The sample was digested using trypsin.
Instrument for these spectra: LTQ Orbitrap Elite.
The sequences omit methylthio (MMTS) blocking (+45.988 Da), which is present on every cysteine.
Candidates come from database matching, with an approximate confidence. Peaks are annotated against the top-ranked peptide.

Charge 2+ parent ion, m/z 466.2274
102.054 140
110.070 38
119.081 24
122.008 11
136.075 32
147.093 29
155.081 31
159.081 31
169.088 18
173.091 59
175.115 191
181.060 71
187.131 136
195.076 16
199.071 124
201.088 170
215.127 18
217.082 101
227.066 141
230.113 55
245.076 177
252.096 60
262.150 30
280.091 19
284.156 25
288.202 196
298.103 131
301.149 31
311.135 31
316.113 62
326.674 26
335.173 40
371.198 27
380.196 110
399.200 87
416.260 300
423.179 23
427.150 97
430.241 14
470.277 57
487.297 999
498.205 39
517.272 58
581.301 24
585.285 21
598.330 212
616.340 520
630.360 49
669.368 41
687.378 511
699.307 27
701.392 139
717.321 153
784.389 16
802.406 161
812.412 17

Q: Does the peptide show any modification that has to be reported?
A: None to report.

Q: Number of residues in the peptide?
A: It has 8 residues.

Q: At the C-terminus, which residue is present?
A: The residue is arginine (R).

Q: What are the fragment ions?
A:
288.202  y2 +IR
416.260  y3 +Q
487.297  y4 +A
616.340  y5 +E
687.378  y6 +A
802.406  y7 +D
245.076  b2 +ED
316.113  b3 +A
598.330  y5-H2O
669.368  y6-H2O
784.389  y7-H2O
227.066  b2-H2O
298.103  b3-H2O
427.150  b4-H2O
102.054  a1
217.082  a2
173.091  internal-AE-CO
201.088  internal-AE

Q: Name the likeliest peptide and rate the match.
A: EDAEAQIR
Probability: 99%